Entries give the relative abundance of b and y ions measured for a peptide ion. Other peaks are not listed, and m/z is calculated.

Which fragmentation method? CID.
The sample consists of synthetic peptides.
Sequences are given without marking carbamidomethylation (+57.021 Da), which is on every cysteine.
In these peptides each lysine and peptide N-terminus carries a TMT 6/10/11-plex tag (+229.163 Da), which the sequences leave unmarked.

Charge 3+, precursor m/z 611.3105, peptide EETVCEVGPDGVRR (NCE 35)
244.159:999 "y4++"
829.406:470 "b13++"
428.243:420 "y8++"
977.445:350 "b6+"
1345.614:340 "b10+"
688.371:310 "b4+"
378.709:220 "y7++"
589.303:160 "b3+"
672.838:130 "y12++"
488.255:120 "b2+"
1076.513:120 "b7+"
487.310:110 "y4+"
331.220:90 "y2+"
848.402:90 "b5+"
737.359:80 "y13++"
350.198:60 "y6++"
1133.535:60 "b8+"
756.411:50 "y7+"
175.119:40 "y1+"
359.213:40 "b1+"
572.780:40 "y10++"
699.390:40 "y6+"
492.765:30 "y9++"
602.337:30 "y5+"
622.314:20 "y11++"
1344.669:20 "y12+"
855.480:10 "y8+"

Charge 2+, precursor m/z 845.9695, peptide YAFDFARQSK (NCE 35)
726.366:999 "b4+"
965.573:979 "y6+"
483.290:440 "y6++"
376.276:170 "y1+"
1298.705:170 "y9+"
393.234:140 "b1+"
464.271:130 "b2+"
591.366:130 "y3+"
1080.600:120 "y7+"
1227.668:110 "y8+"
611.339:100 "b3+"
818.505:100 "y5+"
463.308:90 "y2+"
1100.573:90 "b7+"
1228.631:70 "b8+"
658.335:60 "b9++"
747.467:60 "y4+"
873.434:60 "b5+"
944.472:60 "b6+"
540.804:50 "y7++"
550.790:40 "b7++"
614.819:40 "b8++"
649.856:40 "y9++"
1315.663:40 "b9+"
614.338:20 "y8++"
409.756:10 "y5++"

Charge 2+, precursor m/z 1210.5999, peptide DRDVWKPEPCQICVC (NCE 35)
1258.731:999 "b6+"
1121.579:974 "b14++"
1484.826:936 "b8+"
1038.505:734 "y14++"
935.488:696 "b11++"
1162.469:632 "y9+"
936.374:531 "y7+"
616.325:392 "b3+"
1804.875:316 "y12+"
901.473:291 "b5+"
1519.727:291 "y10+"
992.030:253 "b12++"
742.917:240 "b8++"
1072.045:215 "b13++"
902.941:101 "y12++"
715.394:89 "b4+"
501.298:76 "b2+"
1705.806:76 "y11+"
1355.784:63 "b7+"
345.197:51 "b1+"
871.458:51 "b10++"
839.321:38 "y6+"
1065.416:38 "y8+"
1919.901:38 "y13+"
438.148:25 "y3+"
679.290:25 "y5+"
791.443:25 "b9++"
960.454:25 "y13++"
1581.879:25 "b9+"
1869.968:25 "b11+"
1983.052:25 "b12+"
678.395:13 "b7++"
853.407:13 "y11++"

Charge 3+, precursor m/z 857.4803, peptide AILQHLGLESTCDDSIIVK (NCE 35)
588.428:999 "y3+"
1048.548:869 "b17++"
602.866:859 "b9++"
992.006:799 "b16++"
376.276:629 "y1+"
834.435:629 "b13++"
891.948:629 "b14++"
475.344:559 "y2+"
935.464:539 "b15++"
1098.083:519 "b18++"
481.803:460 "b7++"
655.434:450 "b4+"
788.544:390 "y5+"
903.571:360 "y6+"
589.818:350 "y8++"
792.493:300 "b5+"
701.512:270 "y4+"
396.750:250 "b5++"
1178.629:240 "y8+"
538.345:230 "b8++"
905.577:220 "b6+"
1018.598:220 "y7+"
1366.708:210 "y10+"
646.382:170 "b10++"
453.292:160 "b6++"
776.921:110 "b12++"
527.375:100 "b3+"
958.503:90 "y15++"
1204.725:90 "b9+"
1279.677:90 "y9+"
833.432:80 "y13++"
962.598:80 "b7+"
1075.682:80 "b8+"
414.291:70 "b2+"
696.906:70 "b11++"
301.207:60 "b1+"
683.858:60 "y10++"
748.379:50 "y11++"
1079.075:50 "y17++"
1495.751:50 "y11+"
1665.857:50 "y13+"
804.921:40 "y12++"
889.974:40 "y14++"
1667.862:40 "b13+"
1135.617:30 "y18++"
640.342:10 "y9++"
1022.533:10 "y16++"
1392.805:10 "b11+"
1782.889:10 "b14+"